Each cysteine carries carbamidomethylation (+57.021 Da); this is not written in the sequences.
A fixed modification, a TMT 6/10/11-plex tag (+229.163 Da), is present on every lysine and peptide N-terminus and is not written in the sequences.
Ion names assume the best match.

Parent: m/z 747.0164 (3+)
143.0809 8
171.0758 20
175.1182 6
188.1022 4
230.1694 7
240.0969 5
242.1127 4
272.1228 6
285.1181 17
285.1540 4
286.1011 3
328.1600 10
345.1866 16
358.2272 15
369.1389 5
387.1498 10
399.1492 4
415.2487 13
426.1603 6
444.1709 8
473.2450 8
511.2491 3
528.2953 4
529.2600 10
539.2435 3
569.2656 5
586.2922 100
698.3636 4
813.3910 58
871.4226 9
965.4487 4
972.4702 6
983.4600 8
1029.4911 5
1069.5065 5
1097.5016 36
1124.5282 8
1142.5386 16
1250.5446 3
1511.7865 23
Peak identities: {"143.08": "int. GP(+15.99)-CO", "171.08": "int. GP(+15.99)", "175.12": "y1", "230.17": "whole tag", "242.11": "int. P(+15.99)GA", "272.12": "int. P(+15.99)GT", "285.12": "int. P(+15.99)GN", "286.10": "int. P(+15.99)GD", "328.16": "y3-NH3", "345.19": "y3", "358.23": "b1", "387.15": "int. P(+15.99)GTD", "399.15": "int. P(+15.99)P(+15.99)GD", "415.25": "b2", "444.17": "int. P(+15.99)GTDG", "473.25": "y5", "528.30": "b3", "569.27": "y6-NH3", "586.29": "y6", "698.36": "b5", "813.39": "b6", "871.42": "y9", "965.45": "b8-H2O", "972.47": "y10", "983.46": "b8", "1029.49": "y11", "1069.51": "a9", "1097.50": "b9", "1124.53": "y12-H2O", "1142.54": "y12", "1250.54": "b11-NH3"}
Putative peptide: QGP(+15.99)P(+15.99)GDP(+15.99)GNP(+15.99)GTDGLP(+15.99)GAP(+15.99)GR - 75% or another sequence or form - 25%
Neutral mass: 2238.027 Da

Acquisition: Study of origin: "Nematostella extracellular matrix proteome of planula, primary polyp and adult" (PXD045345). organism=Nematostella vectensis. Conditions of this sample: material: decellularized mesoglea (extracellular matrix). Digested with trypsin. Note that the instrument was Q Exactive.